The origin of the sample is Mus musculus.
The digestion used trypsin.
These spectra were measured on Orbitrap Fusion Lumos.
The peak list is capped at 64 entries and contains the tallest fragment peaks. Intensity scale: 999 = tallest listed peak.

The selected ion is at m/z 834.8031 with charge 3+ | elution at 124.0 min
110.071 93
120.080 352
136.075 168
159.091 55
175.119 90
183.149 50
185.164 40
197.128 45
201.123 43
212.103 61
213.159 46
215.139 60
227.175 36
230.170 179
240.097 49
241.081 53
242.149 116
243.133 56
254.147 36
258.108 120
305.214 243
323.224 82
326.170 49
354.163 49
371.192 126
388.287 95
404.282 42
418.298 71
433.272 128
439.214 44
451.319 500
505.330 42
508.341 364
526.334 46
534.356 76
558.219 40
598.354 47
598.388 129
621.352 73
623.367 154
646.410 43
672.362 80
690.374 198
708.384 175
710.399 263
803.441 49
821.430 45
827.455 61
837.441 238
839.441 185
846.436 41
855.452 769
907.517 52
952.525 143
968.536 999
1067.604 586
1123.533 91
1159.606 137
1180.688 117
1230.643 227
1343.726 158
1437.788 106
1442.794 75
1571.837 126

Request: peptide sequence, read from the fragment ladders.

Precursor record: m/z 834.8031 | charge 3+ | neutral mass 2501.387 Da.

Start at 19.018 (water plus a proton) and follow the y series from the C-terminus:
y1 451.319: +432.301 = K(+304.21)
y2 508.341: +57.022 = G
y3 623.367: +115.026 = D
y4 710.399: +87.032 = S
y5 839.441: +129.042 = E
y6 952.525: +113.084 = L/I
From the last y ion to the intact peptide (MH+): 1549.87 = a gap, left open

b series, reading in from the N-terminus, initial value a proton (1.007):
b1 433.272: +432.265 = Q with the terminal +304.21
b3 621.352: +188.080 = maybe G + M, or S + T; order not shown
b4 708.384: +87.032 = S
b5 855.452: +147.068 = F
b6 968.536: +113.084 = L/I
b7 1067.604: +99.068 = V
b8 1180.688: +113.084 = L/I
b10 1437.788: +257.100 = maybe A + W, or C(+57.02) + P, or E + Q; order not shown

From b 1437.788, y 952.525 and the neutral mass: 113.09 = L/I

The steps fix [+304.2071]-Q[188.080 Da]SFLVL[257.100 Da]LLESDGK[+304.2071], where a mass stands for residues that they leave open. L = Leu or Ile.

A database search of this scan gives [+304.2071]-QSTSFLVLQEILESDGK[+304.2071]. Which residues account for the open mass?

188.080 = ST (calculated 188.080)
257.100 = QE (calculated 257.101)
The peptide's calculated mass is 2501.387 Da.

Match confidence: high, 99%
Peak labels: [(120.080, "imm. F"), (185.164, "internal LV-28"), (213.159, "internal LV"), (215.139, "internal EI-28"), (227.175, "internal IL"), (240.097, "internal QE-18"), (242.149, "internal LQ"), (243.133, "internal EI"), (258.108, "internal QE"), (305.214, "whole tag"), (371.192, "internal LQE"), (433.272, "b1"), (451.319, "y1"), (508.341, "y2"), (621.352, "b3"), (623.367, "y3"), (690.374, "b4-18"), (708.384, "b4"), (710.399, "y4"), (821.430, "y5-18"), (827.455, "a5"), (837.441, "b5-18"), (839.441, "y5"), (855.452, "b5"), (952.525, "y6"), (968.536, "b6"), (1067.604, "b7"), (1180.688, "b8"), (1437.788, "b10")]